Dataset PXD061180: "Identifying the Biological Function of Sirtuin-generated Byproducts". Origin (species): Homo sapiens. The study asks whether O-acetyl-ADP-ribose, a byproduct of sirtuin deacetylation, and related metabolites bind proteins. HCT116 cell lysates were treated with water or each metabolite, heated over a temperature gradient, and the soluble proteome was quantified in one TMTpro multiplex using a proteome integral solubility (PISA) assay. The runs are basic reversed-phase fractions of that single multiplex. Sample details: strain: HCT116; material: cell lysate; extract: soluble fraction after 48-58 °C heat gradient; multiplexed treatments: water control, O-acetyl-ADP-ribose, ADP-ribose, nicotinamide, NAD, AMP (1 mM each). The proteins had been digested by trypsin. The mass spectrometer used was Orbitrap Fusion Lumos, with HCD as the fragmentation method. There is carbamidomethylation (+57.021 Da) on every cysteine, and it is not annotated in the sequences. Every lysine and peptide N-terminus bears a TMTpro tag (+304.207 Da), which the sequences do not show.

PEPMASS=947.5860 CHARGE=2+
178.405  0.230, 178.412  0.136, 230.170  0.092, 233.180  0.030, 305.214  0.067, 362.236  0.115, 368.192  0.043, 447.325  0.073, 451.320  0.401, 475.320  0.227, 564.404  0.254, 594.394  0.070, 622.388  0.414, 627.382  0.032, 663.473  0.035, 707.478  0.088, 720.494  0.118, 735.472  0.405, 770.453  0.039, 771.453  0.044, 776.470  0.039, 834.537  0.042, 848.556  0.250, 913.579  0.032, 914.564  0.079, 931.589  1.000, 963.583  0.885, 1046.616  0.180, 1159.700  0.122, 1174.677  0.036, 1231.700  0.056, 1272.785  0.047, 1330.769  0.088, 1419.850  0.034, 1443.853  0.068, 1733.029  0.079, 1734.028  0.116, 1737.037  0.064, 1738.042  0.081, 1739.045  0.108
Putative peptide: GLFIIDPNGVIK
Confidence: 0.99
Modified residues: only the fixed ones | Formula: C77[13C]14H150N16[15N]4O22 | Calculated monoisotopic mass: 1893.1585 Da | Error: -0.5 ppm | Bond coverage: 11 of 11 | Protein match: Thioredoxin-dependent peroxide reductase, mitochondrial (PRDX3, P30048) | Neutral mass: 1893.157 Da | Order taken from the database: none
Ion assignments: cleaved tag at 305.214; b1 at 362.236; internal-PNGV at 368.192; a2 at 447.325; y1 at 451.320; b2 at 475.320; y2 at 564.404; a3 at 594.394; b3 at 622.388; y3 at 663.473; a4 at 707.478; y4 at 720.494; b4 at 735.472; y5 at 834.537; b5 at 848.556; y6-NH3 at 914.564; y6 at 931.589; b6 at 963.583; y7 at 1046.616; y8 at 1159.700; b8 at 1174.677; b9 at 1231.700; y9 at 1272.785; b10 at 1330.769; y10 at 1419.850; b11 at 1443.853